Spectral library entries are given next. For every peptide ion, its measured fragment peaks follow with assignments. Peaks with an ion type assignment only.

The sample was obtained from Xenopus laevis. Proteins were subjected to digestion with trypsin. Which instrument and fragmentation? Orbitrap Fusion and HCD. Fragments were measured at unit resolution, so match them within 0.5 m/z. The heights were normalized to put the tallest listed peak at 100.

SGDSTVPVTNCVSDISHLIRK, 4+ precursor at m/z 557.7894
129.15 = 24 [y1-H2O]; 260.02 = 33 [b3]; 319.11 = 24 [a4]; 430.02 = 27 [b5-H2O]; 433.80 = 20 [y7++];
534.66 = 48 [y9++]; 547.19 = 38 [b6]; 584.49 = 44 [y10++]; 635.70 = 24 [y11++]; 666.43 = 24 [y5];
693.05 = 38 [y12++]; 743.54 = 100 [y13++]; 753.46 = 50 [y6]; 754.48 = 17 [y6 isotope]; 866.49 = 27 [y7];
981.43 = 7 [y8]; 1068.57 = 38 [y9]; 1069.49 = 26 [y9 isotope]; 1167.69 = 5 [y10]; 1168.76 = 4 [y10 isotope];
1270.63 = 5 [y11]; 1384.79 = 4 [y12]; 1468.71 = 3 [y13-NH3]
ID confidence: firm, 99%

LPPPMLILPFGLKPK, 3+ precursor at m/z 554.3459
129.04 = 100 [y1-H2O]; 183.09 = 27 [a2]; 211.09 = 13 [b2]; 244.25 = 24 [y2]; 467.31 = 14 [y4-H2O];
487.12 = 15 [b9++]; 536.26 = 62 [b5]; 542.32 = 29 [y5]; 649.35 = 61 [b6]; 650.46 = 26 [b6 isotope];
689.43 = 31 [y6]; 726.15 = 62 [y13++]; 762.53 = 22 [b7]; 774.88 = 21 [y14++]; 786.50 = 65 [y7];
787.40 = 17 [y7 isotope]; 1256.73 = 17 [y11]; 1353.81 = 5 [y12]; 1354.78 = 5 [y12 isotope]
ID confidence: firm, 99%

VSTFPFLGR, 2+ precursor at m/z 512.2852
159.09 = 12 [a2]; 169.09 = 9 [b2-H2O]; 175.17 = 8 [y1]; 187.14 = 26 [b2]; 270.08 = 23 [b3-H2O];
295.27 = 23 [y5++]; 328.20 = 7 [y3-NH3]; 345.18 = 8 [y3]; 368.72 = 7 [y6++]; 410.27 = 9 [y7-H2O++];
492.22 = 13 [y4]; 572.24 = 7 [y5-NH3]; 589.28 = 100 [y5]; 590.27 = 42 [y5 isotope]; 736.39 = 21 [y6];
737.33 = 11 [y6 isotope]; 837.35 = 17 [y7]; 906.46 = 2 [y8-H2O]; 924.38 = 17 [y8]
ID confidence: firm, 99%

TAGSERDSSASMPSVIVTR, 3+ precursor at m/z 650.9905
145.11 = 19 [a2]; 173.04 = 21 [b2]; 175.07 = 21 [y1]; 230.21 = 16 [b3]; 276.15 = 12 [y2];
386.25 = 35 [y7++]; 488.30 = 20 [y4]; 489.37 = 8 [y4 isotope]; 570.28 = 8 [y5-NH3]; 587.26 = 16 [y5];
674.35 = 29 [y6]; 771.40 = 100 [y7]; 772.38 = 37 [y7 isotope]; 889.81 = 22 [y17++]; 902.67 = 7 [y8];
962.31 = 10 [b10]; 1031.42 = 17 [b11-H2O]; 1032.44 = 11 [b11-H2O isotope]; 1049.42 = 33 [b11]; 1180.49 = 21 [b12];
1181.44 = 13 [b12 isotope]
ID confidence: firm, 99%

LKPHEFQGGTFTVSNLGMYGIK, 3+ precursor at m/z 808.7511
120.17 = 25 [imm. F]; 129.08 = 100 [y1-H2O]; 136.09 = 23 [imm. Y]; 147.12 = 19 [y1]; 242.13 = 18 [b2];
317.19 = 17 [y3]; 391.22 = 10 [y7++]; 480.24 = 26 [y4]; 481.31 = 11 [y4 isotope]; 663.49 = 29 [b12-H2O++];
668.26 = 41 [y6]; 672.41 = 26 [b12++]; 781.40 = 29 [y7]; 895.42 = 33 [y8]; 896.45 = 24 [y8 isotope];
982.47 = 92 [y9]; 1081.56 = 31 [y10]; 1095.58 = 23 [b10]; 1182.56 = 22 [y11]; 1242.58 = 12 [b11];
1326.66 = 6 [b12-NH3]; 1327.61 = 6 [b12-NH3 isotope]; 1329.68 = 8 [y12]; 1430.59 = 6 [y13]
ID confidence: firm, 99%

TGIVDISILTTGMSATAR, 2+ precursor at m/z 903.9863
159.07 = 11 [b2]; 175.09 = 14 [y1]; 272.17 = 53 [b3]; 329.13 = 10 [y3-H2O]; 371.13 = 19 [b4];
458.22 = 16 [a5]; 468.23 = 13 [b5-H2O]; 486.17 = 53 [b5]; 505.29 = 17 [y5]; 571.33 = 17 [a6];
599.29 = 16 [b6]; 636.19 = 14 [y6]; 668.36 = 17 [b7-H2O]; 693.23 = 26 [y7]; 794.31 = 26 [y8];
895.37 = 91 [y9]; 896.36 = 41 [y9 isotope]; 1008.49 = 100 [y10]; 1009.46 = 43 [y10 isotope]; 1121.57 = 38 [y11];
1208.56 = 82 [y12]; 1321.71 = 22 [y13]; 1322.62 = 8 [y13 isotope]; 1436.75 = 26 [y14]; 1535.88 = 11 [y15];
1536.84 = 9 [y15 isotope]
ID confidence: firm, 99%